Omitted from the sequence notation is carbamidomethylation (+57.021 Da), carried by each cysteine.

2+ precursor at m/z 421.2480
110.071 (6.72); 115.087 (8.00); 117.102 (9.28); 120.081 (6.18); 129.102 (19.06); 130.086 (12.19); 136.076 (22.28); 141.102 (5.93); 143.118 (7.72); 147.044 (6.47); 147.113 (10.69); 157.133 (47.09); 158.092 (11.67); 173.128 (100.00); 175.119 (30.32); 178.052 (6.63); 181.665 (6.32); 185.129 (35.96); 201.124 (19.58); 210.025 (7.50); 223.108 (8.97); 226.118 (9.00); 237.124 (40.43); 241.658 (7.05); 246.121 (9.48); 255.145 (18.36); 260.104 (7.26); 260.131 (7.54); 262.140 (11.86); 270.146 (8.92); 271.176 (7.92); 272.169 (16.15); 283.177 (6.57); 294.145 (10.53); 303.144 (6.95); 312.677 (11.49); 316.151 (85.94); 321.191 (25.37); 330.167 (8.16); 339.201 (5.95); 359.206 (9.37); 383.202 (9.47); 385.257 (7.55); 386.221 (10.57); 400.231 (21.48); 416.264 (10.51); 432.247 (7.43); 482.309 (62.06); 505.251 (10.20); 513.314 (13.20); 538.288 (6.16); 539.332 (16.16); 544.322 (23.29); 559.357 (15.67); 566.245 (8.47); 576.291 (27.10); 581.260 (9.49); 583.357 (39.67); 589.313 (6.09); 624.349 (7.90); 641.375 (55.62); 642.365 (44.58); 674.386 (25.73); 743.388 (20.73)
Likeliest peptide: SLPQQLR
Probability: 0.95
PTMs: none; Monoisotopic mass: 840.4818 Da; Precursor error: -0.4 ppm; Share of listed intensity explained: 27%; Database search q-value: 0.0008; Protein: Uncharacterized zinc protease Rv2782c (Rv2782c, P9WHT5); Residues: 428-434; Organism: Mycobacterium tuberculosis; Residues the ladder does not order: S1-L2, Q5-L6
What each peak is:
110.071 (6.72) = unassigned; 115.087 (8.00) = unassigned; 117.102 (9.28) = unassigned; 120.081 (6.18) = unassigned; 129.102 (19.06) = unassigned; 130.086 (12.19) = unassigned; 136.076 (22.28) = unassigned; 141.102 (5.93) = unassigned; 143.118 (7.72) = unassigned; 147.044 (6.47) = unassigned; 147.113 (10.69) = unassigned; 157.133 (47.09) = unassigned; 158.092 (11.67) = y1-NH3; 173.128 (100.00) = a2; 175.119 (30.32) = y1; 178.052 (6.63) = unassigned; 181.665 (6.32) = unassigned; 185.129 (35.96) = unassigned; 201.124 (19.58) = b2; 210.025 (7.50) = unassigned; 223.108 (8.97) = unassigned; 226.118 (9.00) = unassigned; 237.124 (40.43) = unassigned; 241.658 (7.05) = unassigned; 246.121 (9.48) = unassigned; 255.145 (18.36) = unassigned; 260.104 (7.26) = unassigned; 260.131 (7.54) = unassigned; 262.140 (11.86) = unassigned; 270.146 (8.92) = unassigned; 271.176 (7.92) = y2-NH3; 272.169 (16.15) = unassigned; 283.177 (6.57) = unassigned; 294.145 (10.53) = unassigned; 303.144 (6.95) = unassigned; 312.677 (11.49) = y5-NH3^2; 316.151 (85.94) = unassigned; 321.191 (25.37) = y5^2; 330.167 (8.16) = unassigned; 339.201 (5.95) = int. LPQ; 359.206 (9.37) = unassigned; 383.202 (9.47) = unassigned; 385.257 (7.55) = unassigned; 386.221 (10.57) = unassigned; 400.231 (21.48) = unassigned; 416.264 (10.51) = y3; 432.247 (7.43) = unassigned; 482.309 (62.06) = unassigned; 505.251 (10.20) = unassigned; 513.314 (13.20) = unassigned; 538.288 (6.16) = unassigned; 539.332 (16.16) = unassigned; 544.322 (23.29) = y4; 559.357 (15.67) = unassigned; 566.245 (8.47) = unassigned; 576.291 (27.10) = unassigned; 581.260 (9.49) = unassigned; 583.357 (39.67) = unassigned; 589.313 (6.09) = unassigned; 624.349 (7.90) = y5-NH3; 641.375 (55.62) = y5; 642.365 (44.58) = unassigned; 674.386 (25.73) = unassigned; 743.388 (20.73) = unassigned
Another precursor seems to contribute: VCTPLPR, charge 2, m/z 421.73; its peaks: y3 385.257, y4 482.309, y5 583.357, y6 743.388

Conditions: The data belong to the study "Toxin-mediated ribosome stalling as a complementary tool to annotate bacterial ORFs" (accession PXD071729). The sample comes from Mycobacterium tuberculosis H37Rv. Protein cleavage by trypsin. Data were collected on Orbitrap Eclipse.